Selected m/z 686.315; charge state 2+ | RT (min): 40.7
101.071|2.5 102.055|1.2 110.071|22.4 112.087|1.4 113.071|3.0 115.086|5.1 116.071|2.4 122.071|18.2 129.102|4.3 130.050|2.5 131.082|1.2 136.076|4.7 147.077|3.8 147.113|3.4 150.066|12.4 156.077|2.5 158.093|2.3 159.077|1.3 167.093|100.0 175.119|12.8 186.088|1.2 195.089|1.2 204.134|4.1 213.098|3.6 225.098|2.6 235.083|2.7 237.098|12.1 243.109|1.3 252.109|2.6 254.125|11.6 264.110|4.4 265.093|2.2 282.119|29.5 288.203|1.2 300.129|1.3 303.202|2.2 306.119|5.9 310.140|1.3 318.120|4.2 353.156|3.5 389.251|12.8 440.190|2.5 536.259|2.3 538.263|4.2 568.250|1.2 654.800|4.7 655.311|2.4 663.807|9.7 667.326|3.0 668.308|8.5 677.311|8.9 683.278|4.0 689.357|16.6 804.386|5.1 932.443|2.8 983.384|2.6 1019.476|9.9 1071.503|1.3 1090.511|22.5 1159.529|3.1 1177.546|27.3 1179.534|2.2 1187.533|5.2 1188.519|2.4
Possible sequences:
#1 H[Carbamidomethyl]SASQDGQDTIR - low
#2 [Carbamidomethyl]-HSASQDGQDTIR - very low
Observed mass: 1370.615 Da
Matched peaks (first sequence): 167.093 -> a1; 282.119 -> b2; 1177.546 -> y11; 1090.511 -> y10; 110.071 -> imm(H); 689.357 -> y6; 175.119 -> y1; 389.251 -> y3; 254.125 -> a2; 1019.476 -> y9; 677.311 -> prec-H2O^2; 804.386 -> y7; 264.110 -> b2-H2O; 683.278 -> b6; 353.156 -> b3; 1159.529 -> y11-H2O; 932.443 -> y8; 983.384 -> b9; 440.190 -> b4; 101.071 -> imm(Q); 158.093 -> y1-NH3; 112.087 -> imm(R-NH3); 159.077 -> internal SA; 131.082 -> internal SA-CO; 186.088 -> internal GQ; 288.203 -> y2; 568.250 -> b5

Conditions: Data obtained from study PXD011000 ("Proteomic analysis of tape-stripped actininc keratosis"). The sample was sourced from Homo sapiens. Tape-stripped stratum corneum; RapiGest extraction with sonication and heating, TCEP reduction, iodoacetamide alkylation, trypsin digestion, Oasis HLB desalting; label-free LC-MS/MS on Q Exactive. The sample: material: skin stratum corneum (tape strip); clinical group: normal skin. Enzymatic digestion was performed using trypsin. MS/MS on Q Exactive, fragmentation by HCD.